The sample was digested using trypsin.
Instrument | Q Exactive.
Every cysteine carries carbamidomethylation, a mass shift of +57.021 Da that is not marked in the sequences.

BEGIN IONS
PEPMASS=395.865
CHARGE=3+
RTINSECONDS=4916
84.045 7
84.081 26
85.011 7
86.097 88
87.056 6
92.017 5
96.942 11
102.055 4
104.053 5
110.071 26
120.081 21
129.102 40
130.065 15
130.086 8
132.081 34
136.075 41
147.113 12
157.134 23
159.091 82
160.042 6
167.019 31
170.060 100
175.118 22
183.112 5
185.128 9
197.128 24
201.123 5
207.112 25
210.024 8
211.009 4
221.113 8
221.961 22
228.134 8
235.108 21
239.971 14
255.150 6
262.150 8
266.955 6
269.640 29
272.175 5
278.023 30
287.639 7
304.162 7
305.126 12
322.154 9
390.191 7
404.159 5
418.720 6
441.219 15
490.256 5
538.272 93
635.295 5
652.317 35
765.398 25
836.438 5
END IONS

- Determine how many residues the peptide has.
  The peptide is 9 residues long.

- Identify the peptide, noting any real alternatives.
  WYALNPHER
Confidence in the match: 0.99

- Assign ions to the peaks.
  {"84.045": "imm E-H2O", "86.097": "imm L/I", "87.056": "imm N", "102.055": "imm E", "110.071": "imm H", "136.075": "imm Y", "157.134": "internal AL-CO", "159.091": "imm W", "175.118": "y1", "185.128": "internal AL", "207.112": "internal YA-CO", "221.113": "y3++", "228.134": "internal LN", "235.108": "internal YA", "269.640": "y4++", "304.162": "y2", "322.154": "a2", "390.191": "parent-NH3+++", "418.720": "y7++", "441.219": "y3", "538.272": "y4", "652.317": "y5", "765.398": "y6", "836.438": "y7"}

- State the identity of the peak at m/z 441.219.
  That peak, m/z 441.219, is y3: the last 3 residues (HER), charge 1+.